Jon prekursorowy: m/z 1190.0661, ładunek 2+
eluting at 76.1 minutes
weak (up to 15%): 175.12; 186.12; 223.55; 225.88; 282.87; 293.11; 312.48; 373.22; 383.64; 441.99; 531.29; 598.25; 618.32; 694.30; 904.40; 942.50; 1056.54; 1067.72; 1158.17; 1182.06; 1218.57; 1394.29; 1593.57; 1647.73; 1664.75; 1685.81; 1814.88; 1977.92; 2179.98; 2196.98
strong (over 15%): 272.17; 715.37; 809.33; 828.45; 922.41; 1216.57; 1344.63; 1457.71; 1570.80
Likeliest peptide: GKSEYEDILQC[+57.0215]NNLPSSATPR
Certainty: 99%
Modifications: carbamidomethylation on C11 | Chemical formula: C99H159N29O37S | Error: +0.2 ppm | Bond coverage: 17 of 20 | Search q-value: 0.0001 | Protein: Zgc:152830 (zgc:152830, A0A671U9K6) | Taxon: Sparus aurata | Neutral mass: 2378.118 Da | Order not fixed by the main ion series: G1-K2, S3-E4, S17-A18
Interpreted peaks: 175.12: y1; 186.12: b2; 272.17: y2; 293.11: int(EY); 373.22: y3; 531.29: y5; 618.32: y6; 694.30: b6; 715.37: y7; 809.33: b7; 828.45: y8; 904.40: b8-H2O; 922.41: b8; 942.50: y9; 1056.54: y10; 1216.57: y11; 1344.63: y12; 1457.71: y13; 1570.80: y14; 1647.73: b14-NH3; 1664.75: b14; 1685.81: y15; 1814.88: y16; 1977.92: y17

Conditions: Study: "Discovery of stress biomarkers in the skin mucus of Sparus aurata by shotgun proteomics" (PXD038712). The sample material stems from Sparus aurata. Sample conditions: material: skin mucus; treatment: hypoxia. Protease used: trypsin. Instrument of acquisition: Q Exactive.